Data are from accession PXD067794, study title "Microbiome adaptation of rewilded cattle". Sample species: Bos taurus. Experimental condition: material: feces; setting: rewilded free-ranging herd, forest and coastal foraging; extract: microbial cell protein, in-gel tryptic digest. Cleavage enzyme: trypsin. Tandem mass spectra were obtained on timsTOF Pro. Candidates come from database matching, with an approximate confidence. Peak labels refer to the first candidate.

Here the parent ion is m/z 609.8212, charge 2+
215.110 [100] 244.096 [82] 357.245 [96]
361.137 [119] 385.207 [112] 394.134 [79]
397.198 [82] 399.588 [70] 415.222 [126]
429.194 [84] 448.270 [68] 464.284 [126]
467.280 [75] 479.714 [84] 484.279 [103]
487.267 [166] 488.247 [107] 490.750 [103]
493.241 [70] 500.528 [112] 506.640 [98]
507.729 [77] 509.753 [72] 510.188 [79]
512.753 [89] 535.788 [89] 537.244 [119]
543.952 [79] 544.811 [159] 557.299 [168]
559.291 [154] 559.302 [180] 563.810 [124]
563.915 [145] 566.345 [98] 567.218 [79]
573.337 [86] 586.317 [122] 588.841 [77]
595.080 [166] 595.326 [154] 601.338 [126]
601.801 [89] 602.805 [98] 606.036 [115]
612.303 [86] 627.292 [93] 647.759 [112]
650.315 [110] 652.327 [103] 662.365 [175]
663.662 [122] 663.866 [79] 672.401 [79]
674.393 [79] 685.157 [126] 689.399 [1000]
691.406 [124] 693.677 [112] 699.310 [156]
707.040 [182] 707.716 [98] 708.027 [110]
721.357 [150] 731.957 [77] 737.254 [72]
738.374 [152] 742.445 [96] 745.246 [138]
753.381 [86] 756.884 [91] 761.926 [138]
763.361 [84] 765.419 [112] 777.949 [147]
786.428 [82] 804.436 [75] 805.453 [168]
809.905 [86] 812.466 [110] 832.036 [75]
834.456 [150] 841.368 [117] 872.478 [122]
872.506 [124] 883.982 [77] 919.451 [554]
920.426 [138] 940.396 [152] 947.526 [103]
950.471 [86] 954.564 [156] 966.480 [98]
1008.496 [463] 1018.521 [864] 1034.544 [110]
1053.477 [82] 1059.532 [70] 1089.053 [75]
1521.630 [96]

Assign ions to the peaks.
464.284: y4
689.399: y6
804.436: y7
919.451: y8
1018.521: y9
559.302: y10^2+
415.222: b4
627.292: b6
786.428: y7-H2O

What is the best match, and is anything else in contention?
TVVDDPQGLFK - 99%

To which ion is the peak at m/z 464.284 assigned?
It is y4 at m/z 464.284: the last 4 residues (GLFK), charge 1+.

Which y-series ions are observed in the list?
y4, y6, y7, y8, y9 and y10.

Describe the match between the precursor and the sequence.
Calculated m/z: 609.8219; error: -1.1 ppm.